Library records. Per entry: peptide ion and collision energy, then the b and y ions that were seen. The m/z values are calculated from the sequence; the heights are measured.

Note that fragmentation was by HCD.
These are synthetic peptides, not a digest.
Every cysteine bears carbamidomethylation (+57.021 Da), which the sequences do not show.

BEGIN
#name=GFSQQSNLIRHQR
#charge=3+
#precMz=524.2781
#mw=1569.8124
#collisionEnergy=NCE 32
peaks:
683.869|100 (y11^2)
576.323|50 (y9^2)
512.294|28 (y8^2)
640.353|24 (y10^2)
205.097|13 (b2)
175.119|6 (y1)
468.778|4 (y7^2)
292.129|3 (b3)
440.236|3 (y3)
411.756|2 (y6^2)
757.403|2 (y12^2)
303.178|1 (y2)
END

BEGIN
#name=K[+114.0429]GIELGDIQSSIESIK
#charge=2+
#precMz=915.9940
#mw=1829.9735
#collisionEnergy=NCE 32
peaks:
1176.611|100 (y11)
413.251|89 (b3)
1289.695|52 (y12)
655.377|42 (b5)
763.420|38 (y7)
542.293|37 (b4)
1004.562|35 (y9)
1418.737|34 (y13)
476.271|33 (y4)
260.197|32 (y2)
300.167|32 (b2)
891.478|31 (y8)
147.113|29 (y1)
347.229|28 (y3)
827.426|23 (b7)
676.388|21 (y6)
1119.589|20 (y10)
940.510|13 (b8)
589.356|11 (y5)
END

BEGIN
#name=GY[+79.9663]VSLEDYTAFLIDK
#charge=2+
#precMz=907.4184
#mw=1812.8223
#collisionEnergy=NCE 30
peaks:
301.058|100 (b2)
400.127|41 (b3)
1085.551|25 (y9)
1214.594|24 (y10)
262.140|20 (y2)
375.224|19 (y3)
488.308|16 (y4)
1414.710|15 (y12)
635.376|14 (y5)
487.159|13 (b4)
1327.678|13 (y11)
807.461|12 (y7)
970.524|11 (y8)
147.113|8 (y1)
706.413|6 (y6)
600.243|5 (b5)
END

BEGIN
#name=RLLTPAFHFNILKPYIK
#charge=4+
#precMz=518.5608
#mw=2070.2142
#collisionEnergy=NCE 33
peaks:
599.330|100 (b10^2)
520.313|81 (y4)
484.324|48 (b4)
655.872|47 (b11^2)
383.277|44 (b3)
642.377|30 (b16^3)
652.414|28 (b6)
636.877|25 (y10^2)
468.774|24 (b8^2)
799.482|24 (b7)
648.408|23 (y5)
147.113|22 (y1)
260.197|19 (y2)
542.309|19 (b9^2)
260.660|16 (y4^2)
710.411|16 (y11^2)
794.456|16 (y13^2)
712.414|14 (b12^2)
529.973|12 (y13^3)
270.192|11 (b2)
761.492|10 (y6)
423.260|8 (y3)
745.930|8 (y12^2)
988.619|8 (y8)
424.920|7 (y10^3)
568.347|7 (y9^2)
1135.687|7 (y9)
604.682|6 (b15^3)
936.541|6 (b8)
550.328|4 (b14^3)
291.192|3 (b5^2)
473.943|3 (y11^3)
776.462|3 (b13^2)
874.576|3 (y7)
324.708|2 (y5^2)
497.622|2 (y12^3)
1272.746|2 (y10)
END

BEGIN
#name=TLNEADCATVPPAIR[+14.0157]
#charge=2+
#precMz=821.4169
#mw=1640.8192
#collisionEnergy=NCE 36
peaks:
567.361|100 (y5)
767.477|25 (y7)
1113.572|25 (y10)
998.545|23 (y9)
838.515|17 (y8)
666.430|16 (y6)
1184.609|15 (y11)
189.135|14 (y1)
215.139|11 (b2)
329.182|8 (b3)
470.309|6 (y4)
458.225|5 (b4)
1313.652|4 (y12)
1427.695|2 (y13)
644.289|1 (b6)
804.319|1 (b7)
END

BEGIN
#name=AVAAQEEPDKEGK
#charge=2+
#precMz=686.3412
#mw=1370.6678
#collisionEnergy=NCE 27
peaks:
601.288|100 (y11^2)
673.352|47 (y6)
565.770|41 (y10^2)
242.150|39 (b3)
931.437|34 (y8)
171.113|29 (b2)
204.134|25 (y2)
802.394|21 (y7)
1059.495|21 (y9)
1201.570|20 (y11)
313.187|18 (b4)
1130.532|17 (y10)
1168.548|15 (b11)
461.272|14 (y4)
699.331|12 (b7)
530.251|11 (y9^2)
570.288|9 (b6)
650.823|9 (y12^2)
441.246|8 (b5)
333.177|7 (y3)
147.113|4 (y1)
1225.570|4 (b12)
911.411|3 (b9)
576.299|1 (y5)
1039.505|1 (b10)
END

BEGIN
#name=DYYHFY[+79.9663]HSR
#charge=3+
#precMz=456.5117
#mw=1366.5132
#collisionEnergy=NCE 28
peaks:
463.687|100 (y6^2)
545.219|70 (y7^2)
789.308|64 (y5)
642.240|21 (y4)
395.158|20 (y5^2)
175.119|13 (y1)
262.151|12 (y2)
399.210|12 (y3)
279.098|8 (b2)
626.750|7 (y8^2)
321.623|4 (y4^2)
200.109|2 (y3^2)
579.220|2 (b4)
926.367|2 (y6)
END

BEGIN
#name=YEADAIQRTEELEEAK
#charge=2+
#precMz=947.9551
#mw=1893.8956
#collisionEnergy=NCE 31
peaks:
948.452|100 (y8)
218.150|11 (y2)
708.870|7 (y12^2)
147.113|6 (y1)
293.113|6 (b2)
347.193|5 (y3)
801.902|4 (y14^2)
1306.591|4 (b11)
476.235|3 (y4)
589.319|3 (y5)
364.150|2 (b3)
479.177|2 (b4)
653.799|2 (b11^2)
1177.548|2 (b10)
1232.612|2 (y10)
1419.675|2 (b12)
1548.718|2 (b13)
550.214|1 (b5)
718.362|1 (y6)
774.862|1 (b13^2)
1677.760|1 (b14)
END

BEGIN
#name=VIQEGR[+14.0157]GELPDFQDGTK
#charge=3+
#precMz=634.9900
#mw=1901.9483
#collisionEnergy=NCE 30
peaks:
845.905|100 (y15^2)
907.416|34 (y8)
781.876|26 (y14^2)
454.211|25 (y8^2)
902.447|19 (y16^2)
717.355|16 (y13^2)
695.336|14 (y6)
213.160|13 (b2)
305.182|13 (y3)
883.463|13 (b8)
996.547|13 (b9)
810.363|9 (y7)
420.209|6 (y4)
548.267|4 (y5)
147.113|3 (y1)
341.218|3 (b3)
828.405|3 (b15^2)
1020.500|3 (y9)
442.235|2 (b8^2)
510.753|1 (y9^2)
END

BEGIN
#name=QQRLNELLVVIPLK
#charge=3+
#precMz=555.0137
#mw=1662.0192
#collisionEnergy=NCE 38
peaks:
357.250|100 (y3)
769.395|41 (b6)
147.113|18 (y1)
882.479|16 (b7)
668.471|15 (y6)
470.334|14 (y4)
385.201|11 (b6^2)
569.402|11 (y5)
260.197|10 (y2)
781.555|10 (y7)
995.563|7 (b8)
640.353|5 (b5)
441.743|4 (b7^2)
498.285|3 (b8^2)
526.310|3 (b4)
320.680|2 (b5^2)
413.226|2 (b3)
1094.632|2 (b9)
END

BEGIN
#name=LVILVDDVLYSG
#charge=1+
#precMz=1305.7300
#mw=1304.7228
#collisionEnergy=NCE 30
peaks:
326.244|100 (b3)
768.450|79 (b7)
439.328|62 (b4)
213.160|48 (b2)
867.519|27 (b8)
538.396|25 (b5)
653.423|13 (b6)
538.287|12 (y5)
980.603|4 (b9)
END